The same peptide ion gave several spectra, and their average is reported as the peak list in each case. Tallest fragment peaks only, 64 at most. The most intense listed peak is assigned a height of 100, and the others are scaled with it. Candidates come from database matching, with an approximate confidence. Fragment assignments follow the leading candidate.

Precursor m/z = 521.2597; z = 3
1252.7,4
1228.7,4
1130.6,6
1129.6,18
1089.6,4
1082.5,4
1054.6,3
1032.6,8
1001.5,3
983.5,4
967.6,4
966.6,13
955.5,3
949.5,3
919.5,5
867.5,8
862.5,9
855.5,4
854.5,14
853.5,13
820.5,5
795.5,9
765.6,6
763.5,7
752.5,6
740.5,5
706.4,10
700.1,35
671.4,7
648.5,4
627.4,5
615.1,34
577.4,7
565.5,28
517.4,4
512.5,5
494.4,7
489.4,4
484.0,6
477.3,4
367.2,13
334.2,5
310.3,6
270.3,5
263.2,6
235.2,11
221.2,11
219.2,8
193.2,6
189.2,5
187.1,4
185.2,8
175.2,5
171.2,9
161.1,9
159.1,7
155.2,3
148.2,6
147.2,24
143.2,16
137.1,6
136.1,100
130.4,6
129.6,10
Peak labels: imm Y (136.1); y1 (147.2); a2 (193.2); b2 (221.2); y2 (310.3); b3 (334.2); y3 (367.2); y9++ (565.5); y10++ (615.1); y11++ (671.4); y12++ (700.1); y6 (752.5); y7 (867.5); y8 or b8 (966.6); y9 (1129.6); y9 iso1 (1130.6); y10 (1228.7); b11 (1252.7)
Best candidate: YGIVYVDRNDGYK
Posterior probability: 0.99
Modifications: none
Cleavages seen: 9 of 12
Residues whose order the peaks leave open: Y5-V6, R8-D10

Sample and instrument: The specimen is from Zea mays. Fragmentation technique: HCD. The fragment scans are low resolution (about ±0.5 m/z).